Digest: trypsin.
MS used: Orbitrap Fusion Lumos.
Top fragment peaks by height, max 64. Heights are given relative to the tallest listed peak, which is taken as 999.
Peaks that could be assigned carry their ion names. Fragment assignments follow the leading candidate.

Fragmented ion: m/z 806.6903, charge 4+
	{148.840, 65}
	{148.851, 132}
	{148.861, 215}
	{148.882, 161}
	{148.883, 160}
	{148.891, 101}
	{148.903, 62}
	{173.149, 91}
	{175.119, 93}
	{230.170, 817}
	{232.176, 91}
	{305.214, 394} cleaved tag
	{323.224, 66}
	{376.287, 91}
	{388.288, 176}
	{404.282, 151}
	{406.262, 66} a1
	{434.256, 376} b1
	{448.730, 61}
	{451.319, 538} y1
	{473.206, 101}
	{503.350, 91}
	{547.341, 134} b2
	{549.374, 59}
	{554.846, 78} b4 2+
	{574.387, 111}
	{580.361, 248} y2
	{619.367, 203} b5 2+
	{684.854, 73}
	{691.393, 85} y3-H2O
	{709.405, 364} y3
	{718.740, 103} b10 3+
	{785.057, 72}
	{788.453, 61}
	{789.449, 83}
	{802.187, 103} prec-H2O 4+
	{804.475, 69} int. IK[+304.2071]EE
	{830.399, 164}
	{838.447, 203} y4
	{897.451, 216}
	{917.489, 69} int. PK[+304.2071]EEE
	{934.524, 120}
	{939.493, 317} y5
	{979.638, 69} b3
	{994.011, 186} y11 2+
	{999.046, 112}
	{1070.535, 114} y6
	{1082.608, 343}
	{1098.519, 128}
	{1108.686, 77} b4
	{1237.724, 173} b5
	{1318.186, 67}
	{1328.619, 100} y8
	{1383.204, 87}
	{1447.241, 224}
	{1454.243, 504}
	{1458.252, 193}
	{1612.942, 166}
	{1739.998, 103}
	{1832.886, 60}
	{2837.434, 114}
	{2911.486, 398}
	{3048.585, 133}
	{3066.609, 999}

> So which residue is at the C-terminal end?
That is lysine (K).

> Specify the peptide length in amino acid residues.
Length: 16 residues.

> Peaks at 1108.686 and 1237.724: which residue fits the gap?
gap=129.038; residue=glutamate (E); residue mass=129.043

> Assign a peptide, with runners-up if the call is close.
[+304.2071]-EIK[+304.2071]EEPK[+304.2071]EEEMTEEEK[+304.2071]
Match probability: 99%

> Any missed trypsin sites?
2, C-terminal to K3 and K7.

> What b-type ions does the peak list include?
b1, b2, b3, b4, b5 and b10.